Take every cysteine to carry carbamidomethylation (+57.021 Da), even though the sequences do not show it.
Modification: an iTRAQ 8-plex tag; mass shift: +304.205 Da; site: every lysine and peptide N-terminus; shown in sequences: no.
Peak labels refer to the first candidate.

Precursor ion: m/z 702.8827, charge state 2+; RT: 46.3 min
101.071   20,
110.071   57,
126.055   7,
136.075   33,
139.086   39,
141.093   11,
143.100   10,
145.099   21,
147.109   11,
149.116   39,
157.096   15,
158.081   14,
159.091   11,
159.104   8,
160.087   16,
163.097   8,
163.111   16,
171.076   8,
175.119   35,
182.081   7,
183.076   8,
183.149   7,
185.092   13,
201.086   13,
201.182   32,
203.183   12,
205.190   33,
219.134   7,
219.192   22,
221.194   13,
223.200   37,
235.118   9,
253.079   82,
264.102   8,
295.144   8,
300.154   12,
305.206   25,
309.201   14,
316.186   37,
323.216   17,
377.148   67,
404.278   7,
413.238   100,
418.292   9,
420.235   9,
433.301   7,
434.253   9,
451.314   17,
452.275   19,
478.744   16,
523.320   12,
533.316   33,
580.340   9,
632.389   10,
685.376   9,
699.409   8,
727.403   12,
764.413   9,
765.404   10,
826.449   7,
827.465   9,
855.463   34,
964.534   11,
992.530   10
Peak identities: 219.134 [y2 +SL] | 316.186 [y3 +P] | 413.238 [y4 +P] | 452.275 [b1 +F] | 523.320 [b2 +A] | 580.340 [b3 +G] | 727.403 [b4 +F] | 855.463 [b5 +Q] | 992.530 [b6 +H] | 699.409 [a4] | 827.465 [a5] | 964.534 [a6] | 101.071 [imm. Q] | 110.071 [imm. H]
Candidate peptides:
#1 FAGFQHPPSL | near certain
PTMs: only the fixed ones
Molecular formula: C60[13C]7H97N16[15N]O16
Monoisotopic mass: 1403.7504 Da
Precursor error: +0.3 ppm
Bonds covered: 8 of 9
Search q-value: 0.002
Observed mass: 1403.751 Da
Termini: one end was not made by the enzyme
Residues whose order the peaks leave open: S9-L10

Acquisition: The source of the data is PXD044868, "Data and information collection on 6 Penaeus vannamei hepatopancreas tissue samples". Sample origin: Penaeus vannamei. Conditions of this sample: material: hepatopancreas; treatment: white spot syndrome virus infection; time: 12 h post infection. The proteins were cleaved with trypsin. The mass spectrometer used for acquisition was Q Exactive HF.